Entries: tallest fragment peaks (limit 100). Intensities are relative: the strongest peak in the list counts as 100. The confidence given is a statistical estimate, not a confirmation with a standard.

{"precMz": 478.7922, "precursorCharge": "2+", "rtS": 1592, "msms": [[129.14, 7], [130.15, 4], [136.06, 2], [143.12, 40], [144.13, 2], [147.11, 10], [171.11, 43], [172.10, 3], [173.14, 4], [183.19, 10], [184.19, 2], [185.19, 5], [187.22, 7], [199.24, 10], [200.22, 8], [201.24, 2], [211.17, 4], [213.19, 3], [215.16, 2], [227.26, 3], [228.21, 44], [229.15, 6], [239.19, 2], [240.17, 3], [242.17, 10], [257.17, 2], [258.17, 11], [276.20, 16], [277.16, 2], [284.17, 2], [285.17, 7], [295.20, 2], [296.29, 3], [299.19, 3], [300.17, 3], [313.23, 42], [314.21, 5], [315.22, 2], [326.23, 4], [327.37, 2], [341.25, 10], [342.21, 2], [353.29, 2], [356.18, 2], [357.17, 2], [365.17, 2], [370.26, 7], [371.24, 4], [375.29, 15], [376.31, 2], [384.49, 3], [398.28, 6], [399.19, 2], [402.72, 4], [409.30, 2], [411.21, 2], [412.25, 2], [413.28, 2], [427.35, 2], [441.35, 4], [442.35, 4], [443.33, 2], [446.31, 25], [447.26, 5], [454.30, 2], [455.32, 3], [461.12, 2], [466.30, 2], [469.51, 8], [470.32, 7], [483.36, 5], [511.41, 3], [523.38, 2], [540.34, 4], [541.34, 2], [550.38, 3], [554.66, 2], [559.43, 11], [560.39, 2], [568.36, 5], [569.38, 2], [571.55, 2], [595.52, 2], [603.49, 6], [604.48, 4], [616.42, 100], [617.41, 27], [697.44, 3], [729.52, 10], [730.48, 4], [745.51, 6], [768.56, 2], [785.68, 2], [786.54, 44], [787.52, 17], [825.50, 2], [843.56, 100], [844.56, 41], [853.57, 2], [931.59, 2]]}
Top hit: LGGIGIAVEK
Est. probability: 0.99
Runners-up: n/a
Mods: none
Molecular formula: C43H77N11O13
Calculated mass: 955.5702 Da
Explained intensity: 73%
Backbone bonds with an ion: 9 of 9
Source protein: Xanthine phosphoribosyltransferase (xpt, B8I1G1)
Location: 147-156
Species: Ruminiclostridium cellulolyticum
Precursor neutral mass: 955.570 Da
Order taken from the database: none
Marked peaks: 129.14 is y1-H2O, 143.12 is a2, 147.11 is y1, 171.11 is b2, 228.21 is b3, 258.17 is y2-H2O, 276.20 is y2, 313.23 is a4, 341.25 is b4, 370.26 is a5, 375.29 is y3, 376.31 is y3+i, 398.28 is b5, 399.19 is b5+i, 446.31 is y4, 447.26 is y4+i, 483.36 is a6, 511.41 is b6, 559.43 is y5, 560.39 is y5+i, 616.42 is y6, 617.41 is y6+i, 729.52 is y7, 730.48 is y7+i, 786.54 is y8, 787.52 is y8+i, 843.56 is y9, 844.56 is y9+i

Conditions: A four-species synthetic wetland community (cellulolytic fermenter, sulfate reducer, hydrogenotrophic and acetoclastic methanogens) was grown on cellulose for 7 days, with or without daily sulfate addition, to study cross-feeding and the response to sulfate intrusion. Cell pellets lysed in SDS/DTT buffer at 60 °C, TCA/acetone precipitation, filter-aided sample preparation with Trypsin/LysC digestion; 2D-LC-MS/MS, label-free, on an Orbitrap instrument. Experimental condition: organism: Ruminiclostridium cellulolyticum + Desulfovibrio vulgaris + Methanospirillum hungatei + Methanosaeta concilii; strain: H10 + Hildenborough + JF-1 + GP6; material: cells (quad-culture cell pellet); medium: modified VM medium with 10 g/L cellulose. Proteins were cut into peptides with trypsin. Acquired on LTQ Orbitrap Elite with HCD. MS2 resolution: low (0.5 m/z tolerance).